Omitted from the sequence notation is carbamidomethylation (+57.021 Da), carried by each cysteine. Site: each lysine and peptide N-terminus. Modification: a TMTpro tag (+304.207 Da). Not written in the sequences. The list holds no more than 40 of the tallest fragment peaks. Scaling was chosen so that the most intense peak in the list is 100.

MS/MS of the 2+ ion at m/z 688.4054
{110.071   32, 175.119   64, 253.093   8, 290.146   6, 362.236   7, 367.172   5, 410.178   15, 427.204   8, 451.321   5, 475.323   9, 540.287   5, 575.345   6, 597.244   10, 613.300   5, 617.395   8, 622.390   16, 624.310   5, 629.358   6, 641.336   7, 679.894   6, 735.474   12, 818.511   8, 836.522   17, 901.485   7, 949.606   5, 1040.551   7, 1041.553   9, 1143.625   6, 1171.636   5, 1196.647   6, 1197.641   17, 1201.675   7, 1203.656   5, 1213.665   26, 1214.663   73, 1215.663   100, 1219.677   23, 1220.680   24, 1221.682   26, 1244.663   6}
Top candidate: GLFITIHDR (prob. 0.99)
Share of listed intensity explained: 38%
Backbone bonds with an ion: 8 of 8
Protein's organism: Homo sapiens
Observed mass: 1374.796 Da
What each peak is:
- y1+ +R, 175.119
- y2+ +D, 290.146
- y3+ +H, 427.204
- y4+ +I, 540.287
- y5+ +T, 641.336
- y7+ +FI, 901.485
- b1+ +G, 362.236
- b2+ +L, 475.323
- b3+ +F, 622.390
- b4+ +I, 735.474
- b5+ +T, 836.522
- b6+ +I, 949.606
- b8+ +HD, 1201.675
- y3-NH3+, 410.178
- y5-NH3+, 624.310
- b5-H2O+, 818.511
- prec-NH3++, 679.894
- imm H, 110.071

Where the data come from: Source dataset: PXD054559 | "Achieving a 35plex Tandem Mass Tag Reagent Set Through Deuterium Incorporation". Sample: Homo sapiens. Experimental condition: material: cells. The sample was digested using trypsin. Fragmentation by HCD.